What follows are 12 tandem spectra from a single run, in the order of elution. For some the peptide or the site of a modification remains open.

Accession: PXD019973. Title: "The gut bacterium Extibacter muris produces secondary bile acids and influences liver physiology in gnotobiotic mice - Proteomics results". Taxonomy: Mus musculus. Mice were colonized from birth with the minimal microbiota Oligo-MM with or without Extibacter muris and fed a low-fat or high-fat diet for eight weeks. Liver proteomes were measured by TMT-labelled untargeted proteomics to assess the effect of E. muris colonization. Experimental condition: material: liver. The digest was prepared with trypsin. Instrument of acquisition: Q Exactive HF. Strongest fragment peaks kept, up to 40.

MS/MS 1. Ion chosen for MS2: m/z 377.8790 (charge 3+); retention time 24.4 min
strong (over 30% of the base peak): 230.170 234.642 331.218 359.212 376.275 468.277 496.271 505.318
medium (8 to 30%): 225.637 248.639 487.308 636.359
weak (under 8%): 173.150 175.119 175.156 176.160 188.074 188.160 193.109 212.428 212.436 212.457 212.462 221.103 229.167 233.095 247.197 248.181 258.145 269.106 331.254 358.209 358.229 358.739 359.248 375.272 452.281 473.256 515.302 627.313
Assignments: 376.28 y1 +K(+229.16); 505.32 y2 +E; 636.36 y3 +M; 496.27 b5; 627.31 b6 +M; 359.25 y1-NH3; 487.31 y2-H2O; 230.17 whole tag
Hits: {"AVVPEMEK(+229.16)": "speculative"}
Measured neutral mass: 1130.615 Da

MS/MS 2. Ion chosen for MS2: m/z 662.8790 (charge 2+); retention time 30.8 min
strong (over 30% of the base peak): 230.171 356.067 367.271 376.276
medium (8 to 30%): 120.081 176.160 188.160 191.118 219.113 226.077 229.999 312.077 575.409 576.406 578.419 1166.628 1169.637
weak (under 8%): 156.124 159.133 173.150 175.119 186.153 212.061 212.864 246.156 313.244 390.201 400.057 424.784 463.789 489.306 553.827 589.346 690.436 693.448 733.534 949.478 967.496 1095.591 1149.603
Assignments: 376.28 y1 +K(+229.16); 733.53 y2 +K(+229.16); 489.31 y4 2+ +ED; 553.83 y5 2+ +E; 589.35 y6 2+ +A; 219.11 b2 +FA; 949.48 b6; 191.12 a2; 120.08 imm. F; 230.17 whole tag
Hits: {"FAEEDK(+229.16)K(+229.16)": "firm"}
Modifications: a TMT 6/10/11-plex tag on K6 and a TMT 6/10/11-plex tag on K7
Intensity explained: 38%
Protein's organism: Mus musculus
Measured neutral mass: 1323.743 Da

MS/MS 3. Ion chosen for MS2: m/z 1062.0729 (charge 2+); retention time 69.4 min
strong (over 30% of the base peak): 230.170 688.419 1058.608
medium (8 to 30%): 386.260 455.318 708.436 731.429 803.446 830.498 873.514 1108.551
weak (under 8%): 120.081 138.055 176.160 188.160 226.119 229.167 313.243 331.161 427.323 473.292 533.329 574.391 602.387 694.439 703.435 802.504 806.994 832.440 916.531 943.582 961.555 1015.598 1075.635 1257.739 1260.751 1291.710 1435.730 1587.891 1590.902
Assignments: 331.16 y3 +PQS; 688.42 y4 +K(+229.16); 803.45 y5 +D; 916.53 y6 +I; 1015.60 y7 +V; 1291.71 y9 +FE; 873.51 y11 2+ +PK(+229.16); 832.44 b5; 1108.55 b7 +FE; 1435.73 b10 +VID; 602.39 internal-PK(+229.16)F; 731.43 internal-PK(+229.16)FE; 830.50 internal-PK(+229.16)FEV; 943.58 internal-PK(+229.16)FEVI; 120.08 imm. F; 230.17 whole tag
Hits: {"FDDPK(+229.16)FEVIDK(+229.16)PQS": "firm"}
Modifications: a TMT 6/10/11-plex tag on K5 and a TMT 6/10/11-plex tag on K11
Intensity explained: 58%
Protein's organism: Mus musculus
Measured neutral mass: 2122.131 Da

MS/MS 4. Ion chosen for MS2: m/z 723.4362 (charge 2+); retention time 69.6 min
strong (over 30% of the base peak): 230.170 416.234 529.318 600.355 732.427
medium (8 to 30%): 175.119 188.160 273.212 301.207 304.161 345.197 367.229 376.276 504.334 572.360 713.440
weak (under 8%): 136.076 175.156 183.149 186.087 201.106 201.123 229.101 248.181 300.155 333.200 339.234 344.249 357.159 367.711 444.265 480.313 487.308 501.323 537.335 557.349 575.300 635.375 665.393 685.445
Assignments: 376.28 y1 +K(+229.16); 504.33 y2 +Q; 635.38 y3 +M; 732.43 y4 +P; 301.21 b1 +(+229.16)-A; 416.23 b2 +D; 529.32 b3 +I; 600.36 b4 +A; 713.44 b5 +I; 487.31 y2-NH3; 273.21 a1; 501.32 a3; 572.36 a4; 685.45 a5; 201.11 internal-PM-CO; 229.10 internal-PM; 300.16 internal-DIA; 357.16 internal-PMQ; 230.17 whole tag
Hits: {"(+229.16)-ADIAIPMQK(+229.16) isolated at M+1": "firm"}
Modifications: a TMT 6/10/11-plex tag on the N-terminus and a TMT 6/10/11-plex tag on K9
Intensity explained: 75%
Measured neutral mass: 1444.858 Da (M+1 peak)

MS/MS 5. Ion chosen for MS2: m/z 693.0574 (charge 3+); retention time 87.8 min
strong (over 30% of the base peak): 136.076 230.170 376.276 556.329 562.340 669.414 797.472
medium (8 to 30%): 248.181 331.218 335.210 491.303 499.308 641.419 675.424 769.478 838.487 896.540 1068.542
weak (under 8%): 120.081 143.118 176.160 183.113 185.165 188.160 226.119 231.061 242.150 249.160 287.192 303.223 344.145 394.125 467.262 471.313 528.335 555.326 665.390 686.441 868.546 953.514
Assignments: 376.28 y1 +K(+229.16); 491.30 y2 +D; 562.34 y3 +A; 675.42 y4 +L; 838.49 y5 +Y; 953.51 y6 +D; 1068.54 y7 +N(+0.98); 331.22 b1 +(+229.16)-T; 499.31 b3 +PA; 556.33 b4 +G; 669.41 b5 +L; 797.47 b6 +Q; 896.54 b7 +V; 303.22 a1; 471.31 a3; 528.34 a4; 641.42 a5; 769.48 a6; 868.55 a7; 226.12 internal-PAG; 231.06 internal-N(+0.98)D; 242.15 internal-LQ; 344.15 internal-LN(+0.98)D; 394.13 internal-N(+0.98)DY; 467.26 internal-PAGLQ; 136.08 imm. Y; 230.17 whole tag
Hits: {"(+229.16)-TPAGLQVLN(+0.98)DYLADK(+229.16)": "firm"}
Modifications: a TMT 6/10/11-plex tag on the N-terminus, deamidation on N9 and a TMT 6/10/11-plex tag on K15
Intensity explained: 89%
Measured neutral mass: 2076.150 Da

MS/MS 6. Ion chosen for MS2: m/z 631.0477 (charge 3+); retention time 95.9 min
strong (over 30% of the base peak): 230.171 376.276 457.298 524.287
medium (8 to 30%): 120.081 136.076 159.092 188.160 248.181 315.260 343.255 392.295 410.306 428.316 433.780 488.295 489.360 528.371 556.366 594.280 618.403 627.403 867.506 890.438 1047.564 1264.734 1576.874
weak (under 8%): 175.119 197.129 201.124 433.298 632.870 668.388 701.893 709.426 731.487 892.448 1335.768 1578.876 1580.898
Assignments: 376.28 y1 +K(+229.16); 489.36 y2 +I; 618.40 y3 +E; 731.49 y4 +I; 1264.73 y9; 632.87 y9 2+; 1335.77 y10 +A; 668.39 y10 2+; 343.26 b1 +(+229.16)-L; 457.30 b2 +N; 556.37 b3 +V; 627.40 b4 +A; 1047.56 b8; 315.26 a1; 528.37 a3; 230.17 whole tag
Hits: {"(+229.16)-LNVAPVSDIIEIK(+229.16) and a sodium ion in place of a proton (+21.982 Da), position not fixed by the fragments": "good"}
Protein's organism: Mus musculus
Measured neutral mass: 1890.121 Da

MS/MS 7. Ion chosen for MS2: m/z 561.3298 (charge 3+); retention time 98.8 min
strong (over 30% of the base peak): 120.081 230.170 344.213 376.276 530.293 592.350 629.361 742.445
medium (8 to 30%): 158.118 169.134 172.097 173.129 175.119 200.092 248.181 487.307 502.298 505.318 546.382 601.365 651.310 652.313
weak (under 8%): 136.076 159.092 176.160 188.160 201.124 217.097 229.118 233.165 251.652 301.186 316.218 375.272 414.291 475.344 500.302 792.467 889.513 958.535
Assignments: 376.28 y1 +K(+229.16); 505.32 y2 +E; 592.35 y3 +S; 792.47 y5 +SL; 344.21 b1 +(+229.16)-N; 530.29 b2 +W; 629.36 b3 +V; 742.45 b4 +L; 889.51 b5 +F; 487.31 y2-H2O; 958.54 b6-H2O; 316.22 a1; 502.30 a2; 601.37 a3; 173.13 internal-SL-CO; 201.12 internal-SL; 120.08 imm. F; 159.09 imm. W; 230.17 whole tag
Hits: {"(+229.16)-NWVLFSLSEK(+229.16) isolated at M+1": "firm"}
Modifications: a TMT 6/10/11-plex tag on the N-terminus and a TMT 6/10/11-plex tag on K10
Intensity explained: 76%
Protein's organism: Mus musculus
Measured neutral mass: 1680.968 Da (M+1 peak)

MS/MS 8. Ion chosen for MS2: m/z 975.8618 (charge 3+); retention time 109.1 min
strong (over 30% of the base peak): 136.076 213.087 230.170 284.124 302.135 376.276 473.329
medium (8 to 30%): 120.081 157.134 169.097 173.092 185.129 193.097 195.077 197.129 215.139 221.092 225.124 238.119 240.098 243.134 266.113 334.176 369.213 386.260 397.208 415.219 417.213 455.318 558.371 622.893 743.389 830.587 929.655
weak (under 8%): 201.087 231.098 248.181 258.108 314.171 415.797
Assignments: 376.28 y1 +K(+229.16); 473.33 y2 +P; 830.59 y3 +K(+229.16); 415.80 y3 2+; 929.66 y4 +V; 558.37 y5 2+ +W; 622.89 y6 2+ +E; 231.10 b2 +ET; 302.14 b3 +A; 415.22 b4 +I; 455.32 y2-H2O; 213.09 b2-H2O; 284.12 b3-H2O; 397.21 b4-H2O; 157.13 internal-AI-CO; 173.09 internal-TA; 185.13 internal-AI; 193.10 internal-GY-CO; 197.13 internal-LT-H2O; 201.09 internal-AE; 215.14 internal-LT; 221.09 internal-GY; 225.12 internal-IE-H2O; 240.10 internal-EQ-H2O; 243.13 internal-IE; 258.11 internal-EQ; 314.17 internal-AIE; 334.18 internal-LGY; 120.08 imm. F; 136.08 imm. Y; 230.17 whole tag
Hits: {"ETAIELGYLTAEQFDEWVK(+229.16)PK(+229.16)": "good"}
Modifications: a TMT 6/10/11-plex tag on K19 and a TMT 6/10/11-plex tag on K21
Intensity explained: 86%
Measured neutral mass: 2924.564 Da

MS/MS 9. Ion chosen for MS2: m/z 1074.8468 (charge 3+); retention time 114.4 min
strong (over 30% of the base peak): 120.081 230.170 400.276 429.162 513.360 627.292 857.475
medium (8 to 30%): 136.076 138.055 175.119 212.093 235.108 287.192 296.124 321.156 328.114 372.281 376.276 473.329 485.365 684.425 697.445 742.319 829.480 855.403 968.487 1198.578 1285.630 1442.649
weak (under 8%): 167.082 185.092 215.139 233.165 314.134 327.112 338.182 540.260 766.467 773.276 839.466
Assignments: 175.12 y1 +R; 338.18 y2 +Y; 540.26 y4 +AM; 627.29 y5 +S; 742.32 y6 +D; 855.40 y7 +L; 968.49 y8 +I; 1198.58 y10 +TE; 1442.65 y12 +ED; 287.19 b1 +(+229.16)-G; 400.28 b2 +L; 513.36 b3 +L; 697.45 b5 +PS; 857.48 b6 +C(+57.02); 1285.63 b10; 321.16 y2-NH3; 839.47 b6-H2O; 372.28 a2; 485.37 a3; 829.48 a6; 167.08 internal-PS-H2O; 185.09 internal-PS; 235.11 internal-FS; 296.12 internal-PSE-H2O; 314.13 internal-PSE; 429.16 internal-PSED; 120.08 imm. F; 136.08 imm. Y; 230.17 whole tag
Hits: {"(+229.16)-GLLPSC(+57.02)PSEDFSFIEDTEILDSAMYR isolated at M+1": "firm"}
Modifications: a TMT 6/10/11-plex tag on the N-terminus and carbamidomethylation on C6
Intensity explained: 86%
Protein's organism: Mus musculus
Measured neutral mass: 3221.519 Da (M+1 peak)

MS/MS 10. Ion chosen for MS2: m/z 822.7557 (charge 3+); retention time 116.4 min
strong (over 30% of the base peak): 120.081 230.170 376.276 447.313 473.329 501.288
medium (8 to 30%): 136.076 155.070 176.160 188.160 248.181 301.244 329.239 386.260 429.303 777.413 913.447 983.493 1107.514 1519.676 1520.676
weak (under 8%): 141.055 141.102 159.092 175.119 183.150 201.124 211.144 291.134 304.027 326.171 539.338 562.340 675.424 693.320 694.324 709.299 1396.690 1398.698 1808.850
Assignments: nothing assigned
Hits: no reliable match
Measured neutral mass: 2465.245 Da

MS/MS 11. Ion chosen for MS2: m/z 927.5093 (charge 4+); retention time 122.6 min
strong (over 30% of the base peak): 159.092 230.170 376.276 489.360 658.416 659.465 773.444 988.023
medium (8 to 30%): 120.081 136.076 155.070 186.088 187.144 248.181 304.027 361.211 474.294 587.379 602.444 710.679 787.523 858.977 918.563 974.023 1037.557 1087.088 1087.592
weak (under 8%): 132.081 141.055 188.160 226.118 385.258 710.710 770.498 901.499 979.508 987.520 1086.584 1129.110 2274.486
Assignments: 376.28 y1 +K(+229.16); 489.36 y2 +L; 602.44 y3 +L; 659.47 y4 +G; 787.52 y5 +Q; 918.56 y6 +M; 361.21 b1 +(+229.16)-M; 474.29 b2 +L; 587.38 b3 +L; 658.42 b4 +A; 773.44 b5 +D; 901.50 b6 +Q; 1086.58 b8 +GQ; 858.98 b11 2+ +SWK(+229.16); 988.02 b13 2+ +EE; 1037.56 b14 2+ +V; 1087.09 b15 2+ +V; 770.50 y5-NH3; 987.52 y15-NH3 2+; 979.51 b13-NH3 2+; 1129.11 b16-NH3 2+; 186.09 internal-QG; 159.09 imm. W; 230.17 whole tag; 1087.59 b15 2+ isotope
Hits: {"(+229.16)-MLLADQGQSWK(+229.16)EEVVTIDTWMQGLLK(+229.16)": "firm"}
Modifications: a TMT 6/10/11-plex tag on the N-terminus, a TMT 6/10/11-plex tag on K11 and a TMT 6/10/11-plex tag on K26
Intensity explained: 81%
Measured neutral mass: 3706.008 Da

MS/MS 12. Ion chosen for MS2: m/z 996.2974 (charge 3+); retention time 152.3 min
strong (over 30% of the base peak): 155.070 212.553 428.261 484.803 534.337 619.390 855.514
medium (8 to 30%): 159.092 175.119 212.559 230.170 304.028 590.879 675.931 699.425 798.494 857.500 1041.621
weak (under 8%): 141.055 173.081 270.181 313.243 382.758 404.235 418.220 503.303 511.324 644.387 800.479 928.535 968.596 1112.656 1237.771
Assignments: 175.12 y1 +R; 418.22 y3 +WG; 644.39 y5 +LL; 800.48 y7 +GV; 857.50 y8 +G; 928.54 y9 +A; 1041.62 y10 +I; 1112.66 y11 +A; 404.24 b2 +(+229.16)-SS; 503.30 b3 +V; 699.43 b5 +PV; 798.49 b6 +V; 855.51 b7 +G; 968.60 b8 +I; 1237.77 b11 +VLG; 270.18 internal-VGI; 159.09 imm. W; 230.17 whole tag
Hits: {"(+229.16)-SSVPVVGIVLGLLLVVVAIAGGVLLWGR isolated at M+1": "firm"}
Modifications: a TMT 6/10/11-plex tag on the N-terminus
Intensity explained: 31%
Protein's organism: Mus musculus
Measured neutral mass: 2985.870 Da (M+1 peak)